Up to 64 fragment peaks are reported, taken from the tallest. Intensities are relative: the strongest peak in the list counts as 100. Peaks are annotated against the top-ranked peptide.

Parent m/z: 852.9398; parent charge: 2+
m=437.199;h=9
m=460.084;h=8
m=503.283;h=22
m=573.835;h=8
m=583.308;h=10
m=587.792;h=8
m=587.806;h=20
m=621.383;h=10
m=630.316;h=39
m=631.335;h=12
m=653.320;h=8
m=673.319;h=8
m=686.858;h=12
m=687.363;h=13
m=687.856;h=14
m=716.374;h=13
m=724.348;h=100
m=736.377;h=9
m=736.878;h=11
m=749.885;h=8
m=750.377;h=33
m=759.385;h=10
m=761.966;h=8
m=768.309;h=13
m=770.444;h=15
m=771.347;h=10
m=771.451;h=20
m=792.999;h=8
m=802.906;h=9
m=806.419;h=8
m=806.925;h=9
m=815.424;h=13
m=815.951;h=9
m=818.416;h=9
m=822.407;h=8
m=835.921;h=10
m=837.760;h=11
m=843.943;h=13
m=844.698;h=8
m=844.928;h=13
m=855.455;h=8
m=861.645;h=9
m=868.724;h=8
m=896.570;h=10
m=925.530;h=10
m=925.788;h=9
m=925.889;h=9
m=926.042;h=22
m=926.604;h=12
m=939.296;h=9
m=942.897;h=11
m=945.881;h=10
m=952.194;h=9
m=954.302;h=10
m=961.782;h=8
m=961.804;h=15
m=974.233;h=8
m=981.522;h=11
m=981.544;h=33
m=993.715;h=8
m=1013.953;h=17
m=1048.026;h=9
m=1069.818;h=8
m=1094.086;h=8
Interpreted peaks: 503.28 y6 | 770.44 y9 +PGL | 981.54 y12 +PGG | 653.32 b9 | 724.35 b10 +A | 630.32 b17++ | 686.86 b18++ +L | 815.42 b21++ +GSL | 749.89 b20-H2O++ | 750.38 b20-NH3++ | 806.42 b21-H2O++ | 806.93 b21-NH3++ | 843.94 p-H2O++ | 687.36 b18++ isotope
Top hit: RGGGGPGGGAPGGPGLGLGSLG (0.90)
Modified residues: none; Molecular formula: C71H117N25O24; Precursor error: -3.1 ppm; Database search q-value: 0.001; From protein: Neuroligin-2 (Nlgn2, Q69ZK9); Residues: 16-37; Protein's organism: Mus musculus; Precursor neutral mass: 1703.865 Da; Order not shown by the fragments: R1-G9, P11-G13, P14-L16, G19-L21

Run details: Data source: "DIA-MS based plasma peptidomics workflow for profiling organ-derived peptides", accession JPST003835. Sample organism: Mus musculus. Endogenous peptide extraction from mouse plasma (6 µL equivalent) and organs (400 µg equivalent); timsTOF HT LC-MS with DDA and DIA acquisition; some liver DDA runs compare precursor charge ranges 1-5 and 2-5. The peptides were not produced by a protease digestion step. Tandem mass spectra were obtained on timsTOF HT.